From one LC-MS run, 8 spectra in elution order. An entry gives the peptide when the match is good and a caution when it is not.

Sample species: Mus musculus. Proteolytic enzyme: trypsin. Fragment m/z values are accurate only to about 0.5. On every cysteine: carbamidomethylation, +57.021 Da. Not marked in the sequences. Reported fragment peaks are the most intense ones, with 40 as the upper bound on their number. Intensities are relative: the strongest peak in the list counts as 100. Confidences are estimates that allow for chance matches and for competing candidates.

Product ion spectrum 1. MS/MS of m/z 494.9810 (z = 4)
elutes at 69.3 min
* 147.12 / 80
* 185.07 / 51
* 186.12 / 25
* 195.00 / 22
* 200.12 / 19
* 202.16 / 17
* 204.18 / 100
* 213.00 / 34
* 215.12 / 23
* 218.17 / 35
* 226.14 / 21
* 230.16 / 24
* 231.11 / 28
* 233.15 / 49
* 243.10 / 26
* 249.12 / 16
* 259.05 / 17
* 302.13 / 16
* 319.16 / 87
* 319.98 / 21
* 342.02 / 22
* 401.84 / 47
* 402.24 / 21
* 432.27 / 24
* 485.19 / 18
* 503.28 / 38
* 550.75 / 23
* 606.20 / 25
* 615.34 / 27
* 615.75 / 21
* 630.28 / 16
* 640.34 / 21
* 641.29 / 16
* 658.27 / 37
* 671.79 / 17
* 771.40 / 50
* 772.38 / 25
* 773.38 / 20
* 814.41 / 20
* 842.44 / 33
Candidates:
  DNEEFLESNKMHAIN[+0.9840]GK: 0.99
Modifications: deamidation on N15; Monoisotopic mass: 1975.8946 Da; Backbone bonds with an ion: 11 of 16; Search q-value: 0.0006; Protein match: Ceruloplasmin (Cp, Q61147); Residues: 943-959; Observed mass: 1975.895 Da
Peak labels:
* 147.12 / 80 y1
* 185.07 / 51 ?
* 186.12 / 25 ?
* 195.00 / 22 ?
* 200.12 / 19 ?
* 202.16 / 17 a2
* 204.18 / 100 y2
* 213.00 / 34 ?
* 215.12 / 23 ?
* 218.17 / 35 ?
* 226.14 / 21 ?
* 230.16 / 24 b2
* 231.11 / 28 ?
* 233.15 / 49 ?
* 243.10 / 26 ?
* 249.12 / 16 ?
* 259.05 / 17 ?
* 302.13 / 16 y3-NH3
* 319.16 / 87 y3
* 319.98 / 21 ?
* 342.02 / 22 b3-NH3
* 401.84 / 47 ?
* 402.24 / 21 ?
* 432.27 / 24 y4
* 485.19 / 18 y5-H2O
* 503.28 / 38 y5
* 550.75 / 23 y10(2+)
* 606.20 / 25 ?
* 615.34 / 27 y11(2+)
* 615.75 / 21 ?
* 630.28 / 16 ?
* 640.34 / 21 y6
* 641.29 / 16 ?
* 658.27 / 37 ?
* 671.79 / 17 y12(2+)
* 771.40 / 50 y7
* 772.38 / 25 y7 isotope
* 773.38 / 20 ?
* 814.41 / 20 ?
* 842.44 / 33 ?

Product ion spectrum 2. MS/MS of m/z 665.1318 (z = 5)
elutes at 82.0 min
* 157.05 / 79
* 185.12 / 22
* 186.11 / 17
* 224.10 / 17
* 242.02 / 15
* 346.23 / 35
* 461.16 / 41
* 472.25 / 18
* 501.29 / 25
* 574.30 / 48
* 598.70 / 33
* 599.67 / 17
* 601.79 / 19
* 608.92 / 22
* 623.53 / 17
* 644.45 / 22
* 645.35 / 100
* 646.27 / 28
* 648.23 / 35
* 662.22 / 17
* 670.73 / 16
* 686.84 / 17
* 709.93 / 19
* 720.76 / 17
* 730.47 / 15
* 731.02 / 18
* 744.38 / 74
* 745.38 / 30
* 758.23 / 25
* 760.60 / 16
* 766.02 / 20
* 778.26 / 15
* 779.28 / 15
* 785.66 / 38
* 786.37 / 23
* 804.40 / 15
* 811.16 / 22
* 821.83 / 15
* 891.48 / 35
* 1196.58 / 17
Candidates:
  SPGSTCKDHETELLSQQKVPAHFVALN[+0.9840]GNR: 0.85
  something unlisted: 0.15
Modifications: deamidation on N27; Monoisotopic mass: 3320.6208 Da; Backbone bonds with an ion: 12 of 29; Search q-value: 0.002; Observed mass: 3320.623 Da
Peak labels:
* 157.05 / 79 a2 or y1-H2O
* 185.12 / 22 b2
* 186.11 / 17 ?
* 224.10 / 17 b3-H2O
* 242.02 / 15 b3
* 346.23 / 35 y3
* 461.16 / 41 y4
* 472.25 / 18 ?
* 501.29 / 25 ?
* 574.30 / 48 y5
* 598.70 / 33 y11(2+)
* 599.67 / 17 ?
* 601.79 / 19 ?
* 608.92 / 22 ?
* 623.53 / 17 ?
* 644.45 / 22 ?
* 645.35 / 100 y6
* 646.27 / 28 y6 isotope
* 648.23 / 35 y12(2+)
* 662.22 / 17 ?
* 670.73 / 16 ?
* 686.84 / 17 ?
* 709.93 / 19 ?
* 720.76 / 17 ?
* 730.47 / 15 ?
* 731.02 / 18 ?
* 744.38 / 74 y7
* 745.38 / 30 y7 isotope
* 758.23 / 25 ?
* 760.60 / 16 ?
* 766.02 / 20 ?
* 778.26 / 15 b14(2+)
* 779.28 / 15 ?
* 785.66 / 38 ?
* 786.37 / 23 ?
* 804.40 / 15 ?
* 811.16 / 22 b22(3+)
* 821.83 / 15 b15(2+)
* 891.48 / 35 y8
* 1196.58 / 17 y11

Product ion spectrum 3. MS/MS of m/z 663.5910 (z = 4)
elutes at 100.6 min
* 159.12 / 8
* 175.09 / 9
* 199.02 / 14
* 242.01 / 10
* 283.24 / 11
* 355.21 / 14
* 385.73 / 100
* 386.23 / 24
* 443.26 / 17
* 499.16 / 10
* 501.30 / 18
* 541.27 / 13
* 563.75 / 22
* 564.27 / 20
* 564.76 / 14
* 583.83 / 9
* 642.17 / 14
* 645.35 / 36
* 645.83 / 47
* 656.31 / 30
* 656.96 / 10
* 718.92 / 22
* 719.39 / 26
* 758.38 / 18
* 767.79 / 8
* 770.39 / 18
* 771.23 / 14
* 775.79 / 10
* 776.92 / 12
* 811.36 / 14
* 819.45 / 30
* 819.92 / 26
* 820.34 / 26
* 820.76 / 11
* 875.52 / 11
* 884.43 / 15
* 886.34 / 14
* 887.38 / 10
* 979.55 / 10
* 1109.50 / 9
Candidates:
  KLISVDTEQSNFYLQN[+0.9840]GPDRIGR: 0.95
Modifications: deamidation on N16; Monoisotopic mass: 2650.3351 Da; Backbone bonds with an ion: 13 of 22; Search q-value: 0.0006; Protein match: Ceruloplasmin (Cp, Q61147); Residues: 43-65; Observed mass: 2650.335 Da
Peak labels:
* 159.12 / 8 ?
* 175.09 / 9 y1
* 199.02 / 14 ?
* 242.01 / 10 ?
* 283.24 / 11 ?
* 355.21 / 14 b3
* 385.73 / 100 y7(2+)
* 386.23 / 24 ?
* 443.26 / 17 y8(2+)
* 499.16 / 10 ?
* 501.30 / 18 y4
* 541.27 / 13 b5
* 563.75 / 22 y10(2+)
* 564.27 / 20 ?
* 564.76 / 14 ?
* 583.83 / 9 ?
* 642.17 / 14 ?
* 645.35 / 36 ?
* 645.83 / 47 y11(2+)
* 656.31 / 30 b6
* 656.96 / 10 ?
* 718.92 / 22 y12(2+)
* 719.39 / 26 ?
* 758.38 / 18 ?
* 767.79 / 8 ?
* 770.39 / 18 y7
* 771.23 / 14 ?
* 775.79 / 10 y13(2+)
* 776.92 / 12 ?
* 811.36 / 14 ?
* 819.45 / 30 y14(2+)
* 819.92 / 26 ?
* 820.34 / 26 ?
* 820.76 / 11 ?
* 875.52 / 11 ?
* 884.43 / 15 b15(2+)
* 886.34 / 14 b8
* 887.38 / 10 b8 isotope
* 979.55 / 10 ?
* 1109.50 / 9 y10-NH3

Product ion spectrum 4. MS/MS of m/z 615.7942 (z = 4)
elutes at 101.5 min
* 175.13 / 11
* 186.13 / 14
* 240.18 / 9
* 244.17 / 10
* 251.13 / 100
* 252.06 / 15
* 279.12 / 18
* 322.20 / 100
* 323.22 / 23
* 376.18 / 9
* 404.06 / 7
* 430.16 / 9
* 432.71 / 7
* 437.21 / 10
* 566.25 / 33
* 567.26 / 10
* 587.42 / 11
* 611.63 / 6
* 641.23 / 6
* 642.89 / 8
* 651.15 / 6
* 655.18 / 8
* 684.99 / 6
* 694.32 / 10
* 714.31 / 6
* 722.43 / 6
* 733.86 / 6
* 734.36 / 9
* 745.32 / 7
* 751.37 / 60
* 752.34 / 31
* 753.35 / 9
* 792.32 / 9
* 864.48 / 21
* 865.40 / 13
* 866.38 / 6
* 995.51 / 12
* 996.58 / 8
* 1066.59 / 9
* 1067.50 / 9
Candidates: no confident match
Observed mass: 2459.148 Da

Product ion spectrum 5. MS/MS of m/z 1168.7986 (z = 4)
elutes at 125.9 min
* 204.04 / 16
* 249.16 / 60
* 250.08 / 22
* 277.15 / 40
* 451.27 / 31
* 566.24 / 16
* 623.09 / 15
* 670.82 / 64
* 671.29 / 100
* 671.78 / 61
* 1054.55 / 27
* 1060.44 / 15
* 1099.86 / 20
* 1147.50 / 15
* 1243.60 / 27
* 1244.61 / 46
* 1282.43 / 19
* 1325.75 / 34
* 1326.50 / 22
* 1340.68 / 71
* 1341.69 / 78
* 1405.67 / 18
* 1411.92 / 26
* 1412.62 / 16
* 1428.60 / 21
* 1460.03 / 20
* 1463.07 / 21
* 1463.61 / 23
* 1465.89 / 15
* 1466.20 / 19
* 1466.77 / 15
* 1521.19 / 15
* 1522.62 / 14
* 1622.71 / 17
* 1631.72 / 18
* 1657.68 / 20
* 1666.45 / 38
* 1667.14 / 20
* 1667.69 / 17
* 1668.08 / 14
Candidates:
  LYYEESLRPNFPVSIGNKYSYKCDN[+0.9840]GFSPPSGYSWDYLR picked at isotope +2: 0.60
  LYYEESLRPNFPVSIGN[+0.9840]KYSYKCDNGFSPPSGYSWDYLR picked at isotope +2: 0.25
  something unlisted: 0.15
Observed mass: 4671.165 Da (M+2 peak)
Peak labels for the leading candidate:
* 204.04 / 16 ?
* 249.16 / 60 a2
* 250.08 / 22 ?
* 277.15 / 40 b2
* 451.27 / 31 y3
* 566.24 / 16 y4
* 623.09 / 15 ?
* 670.82 / 64 ?
* 671.29 / 100 y11(2+)
* 671.78 / 61 ?
* 1054.55 / 27 b8
* 1060.44 / 15 ?
* 1099.86 / 20 ?
* 1147.50 / 15 ?
* 1243.60 / 27 y10
* 1244.61 / 46 ?
* 1282.43 / 19 y21(2+)
* 1325.75 / 34 ?
* 1326.50 / 22 ?
* 1340.68 / 71 y11
* 1341.69 / 78 ?
* 1405.67 / 18 ?
* 1411.92 / 26 ?
* 1412.62 / 16 b11
* 1428.60 / 21 ?
* 1460.03 / 20 ?
* 1463.07 / 21 b24(2+)
* 1463.61 / 23 ?
* 1465.89 / 15 ?
* 1466.20 / 19 ?
* 1466.77 / 15 ?
* 1521.19 / 15 ?
* 1522.62 / 14 y26-H2O(2+)
* 1622.71 / 17 b27(2+)
* 1631.72 / 18 y14
* 1657.68 / 20 ?
* 1666.45 / 38 ?
* 1667.14 / 20 ?
* 1667.69 / 17 ?
* 1668.08 / 14 ?

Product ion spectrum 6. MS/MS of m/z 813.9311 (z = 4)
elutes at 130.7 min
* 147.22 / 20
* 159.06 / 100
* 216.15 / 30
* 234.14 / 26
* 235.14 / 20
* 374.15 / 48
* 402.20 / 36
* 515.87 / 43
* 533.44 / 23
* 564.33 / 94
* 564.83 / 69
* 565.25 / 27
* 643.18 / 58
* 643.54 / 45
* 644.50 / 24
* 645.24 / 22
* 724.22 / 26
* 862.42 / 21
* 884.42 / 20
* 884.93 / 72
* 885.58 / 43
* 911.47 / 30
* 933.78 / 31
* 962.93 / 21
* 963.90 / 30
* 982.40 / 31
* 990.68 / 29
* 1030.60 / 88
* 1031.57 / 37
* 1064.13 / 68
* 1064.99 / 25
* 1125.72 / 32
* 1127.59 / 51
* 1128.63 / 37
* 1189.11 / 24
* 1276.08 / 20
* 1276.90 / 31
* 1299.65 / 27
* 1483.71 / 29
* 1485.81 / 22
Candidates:
  SAGWKIPIGTLRPYLNWN[+0.9840]GPPASLEEAVSK: 0.30
  SAGWKIPIGTLRPYLN[+0.9840]WNGPPASLEEAVSK: 0.05
  something unlisted: 0.65
These differ only in where the modification sits.
Observed mass: 3251.695 Da
Peak labels for the leading candidate:
* 147.22 / 20 y1
* 159.06 / 100 ?
* 216.15 / 30 b3
* 234.14 / 26 y2
* 235.14 / 20 ?
* 374.15 / 48 ?
* 402.20 / 36 b4
* 515.87 / 43 y10(2+)
* 533.44 / 23 y5
* 564.33 / 94 y11(2+)
* 564.83 / 69 ?
* 565.25 / 27 ?
* 643.18 / 58 ?
* 643.54 / 45 ?
* 644.50 / 24 ?
* 645.24 / 22 y6-NH3
* 724.22 / 26 ?
* 862.42 / 21 y8
* 884.42 / 20 ?
* 884.93 / 72 b16(2+)
* 885.58 / 43 ?
* 911.47 / 30 ?
* 933.78 / 31 ?
* 962.93 / 21 ?
* 963.90 / 30 ?
* 982.40 / 31 ?
* 990.68 / 29 ?
* 1030.60 / 88 y10
* 1031.57 / 37 y10 isotope
* 1064.13 / 68 ?
* 1064.99 / 25 ?
* 1125.72 / 32 ?
* 1127.59 / 51 y11
* 1128.63 / 37 y11 isotope
* 1189.11 / 24 ?
* 1276.08 / 20 ?
* 1276.90 / 31 ?
* 1299.65 / 27 y13
* 1483.71 / 29 ?
* 1485.81 / 22 y14

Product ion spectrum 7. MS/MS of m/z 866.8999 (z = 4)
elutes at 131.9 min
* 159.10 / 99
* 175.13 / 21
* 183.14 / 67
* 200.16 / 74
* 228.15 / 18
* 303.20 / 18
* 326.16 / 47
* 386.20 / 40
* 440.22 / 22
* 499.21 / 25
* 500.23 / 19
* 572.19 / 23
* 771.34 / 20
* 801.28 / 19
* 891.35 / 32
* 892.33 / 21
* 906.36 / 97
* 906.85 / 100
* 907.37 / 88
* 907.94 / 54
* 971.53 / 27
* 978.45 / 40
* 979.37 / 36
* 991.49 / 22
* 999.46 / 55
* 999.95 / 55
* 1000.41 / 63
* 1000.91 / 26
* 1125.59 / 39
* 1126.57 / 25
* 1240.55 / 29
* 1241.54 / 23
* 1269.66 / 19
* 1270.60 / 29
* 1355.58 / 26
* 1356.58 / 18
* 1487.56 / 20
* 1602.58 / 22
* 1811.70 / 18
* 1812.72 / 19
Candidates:
  AQWLKDNN[+0.9840]LGGAVVWPLDMDDFSGSFCHQR: 0.50
  AQWLKDN[+0.9840]NLGGAVVWPLDMDDFSGSFCHQR: 0.45
These differ only in where the modification sits.
Protein match: Chitinase-like protein 3 (Chil3, O35744); Residues: 346-375; Observed mass: 3463.570 Da
Peak labels for the leading candidate:
* 159.10 / 99 imm(W)
* 175.13 / 21 y1
* 183.14 / 67 b2-NH3
* 200.16 / 74 b2
* 228.15 / 18 ?
* 303.20 / 18 y2
* 326.16 / 47 ?
* 386.20 / 40 b3
* 440.22 / 22 y3
* 499.21 / 25 b4
* 500.23 / 19 ?
* 572.19 / 23 ?
* 771.34 / 20 ?
* 801.28 / 19 y13(2+)
* 891.35 / 32 y7
* 892.33 / 21 y7 isotope
* 906.36 / 97 ?
* 906.85 / 100 y15(2+)
* 907.37 / 88 ?
* 907.94 / 54 ?
* 971.53 / 27 b8
* 978.45 / 40 y8
* 979.37 / 36 ?
* 991.49 / 22 ?
* 999.46 / 55 y16(2+)
* 999.95 / 55 ?
* 1000.41 / 63 ?
* 1000.91 / 26 ?
* 1125.59 / 39 y9
* 1126.57 / 25 y9 isotope
* 1240.55 / 29 y10
* 1241.54 / 23 y10 isotope
* 1269.66 / 19 b12
* 1270.60 / 29 ?
* 1355.58 / 26 y11
* 1356.58 / 18 y11 isotope
* 1487.56 / 20 ?
* 1602.58 / 22 ?
* 1811.70 / 18 y15
* 1812.72 / 19 y15 isotope

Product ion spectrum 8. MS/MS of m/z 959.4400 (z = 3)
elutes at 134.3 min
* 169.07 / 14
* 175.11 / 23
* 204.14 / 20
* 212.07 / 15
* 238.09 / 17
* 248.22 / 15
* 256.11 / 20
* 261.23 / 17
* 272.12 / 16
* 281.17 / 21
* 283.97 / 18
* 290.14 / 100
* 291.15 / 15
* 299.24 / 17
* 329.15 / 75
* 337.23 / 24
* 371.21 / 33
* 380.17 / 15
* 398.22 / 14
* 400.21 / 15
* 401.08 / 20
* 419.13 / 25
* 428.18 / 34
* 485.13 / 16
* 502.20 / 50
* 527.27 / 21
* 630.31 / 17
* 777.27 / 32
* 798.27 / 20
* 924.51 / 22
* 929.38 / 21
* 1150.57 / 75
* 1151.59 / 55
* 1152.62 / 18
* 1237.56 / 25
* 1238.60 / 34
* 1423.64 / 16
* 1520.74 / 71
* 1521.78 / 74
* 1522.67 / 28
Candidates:
  ECELPNSVPACVPWSPYLFQPN[+0.9840]DR: 0.80
  something unlisted: 0.20
Observed mass: 2875.298 Da
Peak labels:
* 169.07 / 14 ?
* 175.11 / 23 y1
* 204.14 / 20 ?
* 212.07 / 15 ?
* 238.09 / 17 ?
* 248.22 / 15 ?
* 256.11 / 20 ?
* 261.23 / 17 ?
* 272.12 / 16 y2-H2O or b2-H2O
* 281.17 / 21 ?
* 283.97 / 18 ?
* 290.14 / 100 y2
* 291.15 / 15 ?
* 299.24 / 17 ?
* 329.15 / 75 ?
* 337.23 / 24 ?
* 371.21 / 33 ?
* 380.17 / 15 ?
* 398.22 / 14 ?
* 400.21 / 15 ?
* 401.08 / 20 b3-H2O
* 419.13 / 25 b3
* 428.18 / 34 ?
* 485.13 / 16 y4-NH3
* 502.20 / 50 y4
* 527.27 / 21 y8(2+)
* 630.31 / 17 y5
* 777.27 / 32 y6
* 798.27 / 20 ?
* 924.51 / 22 ?
* 929.38 / 21 b8
* 1150.57 / 75 y9
* 1151.59 / 55 y9 isotope
* 1152.62 / 18 ?
* 1237.56 / 25 y10
* 1238.60 / 34 ?
* 1423.64 / 16 y11
* 1520.74 / 71 y12
* 1521.78 / 74 y12 isotope
* 1522.67 / 28 ?